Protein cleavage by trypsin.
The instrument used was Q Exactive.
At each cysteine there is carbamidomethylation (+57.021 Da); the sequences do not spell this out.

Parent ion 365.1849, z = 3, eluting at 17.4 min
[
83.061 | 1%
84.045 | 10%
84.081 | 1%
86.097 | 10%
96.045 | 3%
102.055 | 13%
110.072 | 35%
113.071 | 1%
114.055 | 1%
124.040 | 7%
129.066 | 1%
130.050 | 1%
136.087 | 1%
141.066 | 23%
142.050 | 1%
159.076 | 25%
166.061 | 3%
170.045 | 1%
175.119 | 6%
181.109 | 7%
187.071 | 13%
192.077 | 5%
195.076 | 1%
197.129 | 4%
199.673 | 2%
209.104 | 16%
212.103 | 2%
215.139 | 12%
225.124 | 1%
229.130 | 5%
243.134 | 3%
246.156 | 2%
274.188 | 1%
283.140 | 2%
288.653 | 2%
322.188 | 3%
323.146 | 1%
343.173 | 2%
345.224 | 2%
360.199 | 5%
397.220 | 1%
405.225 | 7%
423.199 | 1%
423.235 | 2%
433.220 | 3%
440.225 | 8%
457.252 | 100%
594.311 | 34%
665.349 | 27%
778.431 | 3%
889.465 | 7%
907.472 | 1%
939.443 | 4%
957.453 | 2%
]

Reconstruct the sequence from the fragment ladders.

Precursor m/z 365.1849, charge 3+, neutral mass 1092.533 Da.

The y-ion series, read from the C-terminus, with a start of 19.018 (water plus a proton):
y1 175.119: +156.101 = R
y2 246.156: +71.037 = A
y3 360.199: +114.043 = N
y4 457.252: +97.053 = P
y5 594.311: +137.059 = H
y6 665.349: +71.038 = A
y7 778.431: +113.082 = L/I
y8 907.472: +129.041 = E
Delta (MH+ - last y): 186.07 = a gap consistent with W, or A + D, or E + G

Together the steps give [gap 186.07]ELAHPNAR, with each open stretch written as its mass. L is written for L/I.

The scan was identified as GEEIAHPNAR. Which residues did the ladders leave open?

GE weighs 186.064, for the gap of 186.07.
Calculated mass 1092.531 Da; observed 1092.533 Da.

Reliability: 99%
Labelled peaks: imm. E-H2O (84.045), imm. L/I (86.097), imm. E (102.055), imm. H (110.072), a2 (159.076), y1 (175.119), internal-AH-CO (181.109), b2 (187.071), internal-AH (209.104), internal-PN (212.103), internal-EI-CO (215.139), internal-EI-H2O (225.124), y4++ (229.130), internal-EI (243.134), y2 (246.156), internal-PNA (283.140), internal-IAH (322.188), y3-NH3 (343.173), y3 (360.199), y4-NH3 (440.225), y4 (457.252), y5 (594.311), y6 (665.349), y7 (778.431), y8-H2O (889.465), y8 (907.472)